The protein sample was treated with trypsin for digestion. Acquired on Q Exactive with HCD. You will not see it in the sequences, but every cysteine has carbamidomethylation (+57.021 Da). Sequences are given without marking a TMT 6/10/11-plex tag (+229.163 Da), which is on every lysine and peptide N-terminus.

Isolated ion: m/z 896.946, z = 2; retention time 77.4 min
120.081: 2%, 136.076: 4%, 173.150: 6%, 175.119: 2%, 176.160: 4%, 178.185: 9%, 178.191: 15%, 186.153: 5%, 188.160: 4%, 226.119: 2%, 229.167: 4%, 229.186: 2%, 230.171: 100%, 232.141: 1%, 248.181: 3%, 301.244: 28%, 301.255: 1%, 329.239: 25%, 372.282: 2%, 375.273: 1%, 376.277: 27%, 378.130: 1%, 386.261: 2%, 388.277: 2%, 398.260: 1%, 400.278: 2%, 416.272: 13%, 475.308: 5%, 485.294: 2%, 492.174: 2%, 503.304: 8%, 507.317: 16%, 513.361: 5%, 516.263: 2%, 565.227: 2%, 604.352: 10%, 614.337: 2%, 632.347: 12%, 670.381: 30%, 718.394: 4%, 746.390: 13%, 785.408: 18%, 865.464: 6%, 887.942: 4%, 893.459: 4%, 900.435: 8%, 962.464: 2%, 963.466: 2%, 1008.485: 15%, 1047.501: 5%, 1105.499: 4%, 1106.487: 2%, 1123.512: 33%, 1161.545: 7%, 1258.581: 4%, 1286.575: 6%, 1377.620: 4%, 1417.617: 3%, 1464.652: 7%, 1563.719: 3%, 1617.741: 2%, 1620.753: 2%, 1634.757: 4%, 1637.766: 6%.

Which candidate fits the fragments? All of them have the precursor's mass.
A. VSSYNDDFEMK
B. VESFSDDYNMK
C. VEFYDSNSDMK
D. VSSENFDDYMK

D (VSSENFDDYMK). Ion types: b and y; matched: 9 for A, 6 for B, 6 for C and 19 for D.

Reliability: 99%
Peak assignments: 120.081 is immonium F | 136.076 is immonium Y | 230.171 is whole tag | 301.244 is a1 | 329.239 is b1 | 376.277 is y1 | 378.130 is int(FDD) | 388.277 is a2 | 398.260 is b2-18 | 416.272 is b2 | 475.308 is a3 | 485.294 is b3-18 | 492.174 is int(NFDD) | 503.304 is b3 | 507.317 is y2 | 604.352 is a4 | 614.337 is b4-18 | 632.347 is b4 | 670.381 is y3 | 718.394 is a5 | 746.390 is b5 | 785.408 is y4 | 865.464 is a6 | 887.942 is precursor-18^2+ | 893.459 is b6 | 900.435 is y5 | 1008.485 is b7 | 1047.501 is y6 | 1105.499 is b8-18 | 1106.487 is b8-17 | 1123.512 is b8 | 1161.545 is y7 | 1258.581 is a9 | 1286.575 is b9 | 1377.620 is y9 | 1417.617 is b10 | 1464.652 is y10